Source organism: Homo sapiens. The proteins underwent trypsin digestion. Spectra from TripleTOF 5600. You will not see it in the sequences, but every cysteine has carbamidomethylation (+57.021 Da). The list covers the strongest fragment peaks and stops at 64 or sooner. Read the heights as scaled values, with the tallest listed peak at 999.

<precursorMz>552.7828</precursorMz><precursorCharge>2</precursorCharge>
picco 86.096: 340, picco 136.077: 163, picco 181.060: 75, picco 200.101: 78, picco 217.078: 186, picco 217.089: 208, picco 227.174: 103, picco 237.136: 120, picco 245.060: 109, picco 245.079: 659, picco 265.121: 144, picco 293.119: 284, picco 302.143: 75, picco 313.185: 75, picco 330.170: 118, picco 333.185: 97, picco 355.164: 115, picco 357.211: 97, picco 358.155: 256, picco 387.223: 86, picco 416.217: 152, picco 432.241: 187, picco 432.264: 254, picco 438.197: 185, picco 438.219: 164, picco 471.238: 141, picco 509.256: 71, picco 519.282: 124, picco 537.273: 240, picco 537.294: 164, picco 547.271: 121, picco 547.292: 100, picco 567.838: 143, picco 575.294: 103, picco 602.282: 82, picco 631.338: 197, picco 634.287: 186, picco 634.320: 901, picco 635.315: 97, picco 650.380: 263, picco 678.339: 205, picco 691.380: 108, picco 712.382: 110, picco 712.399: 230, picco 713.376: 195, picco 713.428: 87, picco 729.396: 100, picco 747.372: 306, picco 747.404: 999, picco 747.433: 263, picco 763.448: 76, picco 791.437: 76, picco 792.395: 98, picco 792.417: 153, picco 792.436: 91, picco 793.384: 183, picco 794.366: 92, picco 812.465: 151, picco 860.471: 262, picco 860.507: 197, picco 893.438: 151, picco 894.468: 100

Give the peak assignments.
86.096 Imm-L/I, 217.078 a2, 245.079 b2, 330.170 a3, 333.185 y3, 358.155 b3, 432.264 y4, 471.238 b4, 547.292 y5, 634.320 y6, 729.396 y7-H2O, 747.404 y7, 860.471 y8

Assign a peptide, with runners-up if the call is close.
DEILSDVASR
Est. probability: 0.99

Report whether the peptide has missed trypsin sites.
The peptide contains none.

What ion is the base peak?
m/z 747.404 is assigned as y7, that is, the last 7 residues (LSDVASR), charge 1+.

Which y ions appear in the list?
y3, y4, y5, y6, y7 and y8.